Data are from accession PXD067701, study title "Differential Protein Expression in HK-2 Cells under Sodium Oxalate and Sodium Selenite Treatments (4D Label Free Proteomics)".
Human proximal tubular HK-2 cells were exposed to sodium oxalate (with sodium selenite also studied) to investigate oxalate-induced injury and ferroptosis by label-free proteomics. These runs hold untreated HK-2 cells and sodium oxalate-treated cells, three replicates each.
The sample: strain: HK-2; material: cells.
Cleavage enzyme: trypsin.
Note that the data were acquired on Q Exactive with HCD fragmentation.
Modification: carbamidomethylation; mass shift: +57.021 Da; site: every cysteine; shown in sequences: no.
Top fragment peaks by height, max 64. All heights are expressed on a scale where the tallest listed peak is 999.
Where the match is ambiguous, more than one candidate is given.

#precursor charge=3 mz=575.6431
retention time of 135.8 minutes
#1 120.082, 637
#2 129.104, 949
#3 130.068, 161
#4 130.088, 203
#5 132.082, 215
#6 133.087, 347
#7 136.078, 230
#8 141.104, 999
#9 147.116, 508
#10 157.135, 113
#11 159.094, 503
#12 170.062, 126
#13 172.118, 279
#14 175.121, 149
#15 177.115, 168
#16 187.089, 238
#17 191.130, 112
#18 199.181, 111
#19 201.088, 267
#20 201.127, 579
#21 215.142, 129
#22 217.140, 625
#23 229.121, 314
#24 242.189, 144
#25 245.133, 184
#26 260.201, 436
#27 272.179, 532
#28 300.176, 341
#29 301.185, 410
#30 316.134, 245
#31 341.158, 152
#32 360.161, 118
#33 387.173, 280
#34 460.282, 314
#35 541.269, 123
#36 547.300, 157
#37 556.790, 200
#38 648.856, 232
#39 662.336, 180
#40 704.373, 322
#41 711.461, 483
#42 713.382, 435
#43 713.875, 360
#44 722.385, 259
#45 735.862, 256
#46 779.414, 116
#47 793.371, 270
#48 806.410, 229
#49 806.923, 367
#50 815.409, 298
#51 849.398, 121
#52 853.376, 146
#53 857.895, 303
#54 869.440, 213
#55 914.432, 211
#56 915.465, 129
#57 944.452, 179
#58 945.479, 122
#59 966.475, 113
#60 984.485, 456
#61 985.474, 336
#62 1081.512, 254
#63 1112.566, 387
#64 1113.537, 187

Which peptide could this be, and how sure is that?
#1 IWEAIKDFFDAEIK	99%

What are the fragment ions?
y1 at 147.116 | y2 at 260.201 | y4 at 460.282 | y6 at 722.385 | y7 at 869.440 | y8 at 984.485 | y9 at 1112.566 | y9 2+ at 556.790 | y11 2+ at 648.856 | y12 2+ at 713.382 | y13 2+ at 806.410 | b2 at 300.176 | y1-H2O at 129.104 | y1-NH3 at 130.088 | y2-H2O at 242.189 | y6-H2O at 704.373 | y8-H2O at 966.475 | a2 at 272.179 | internal WEA at 387.173 | imm(F) at 120.082 | imm(W) at 159.094

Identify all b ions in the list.
b2.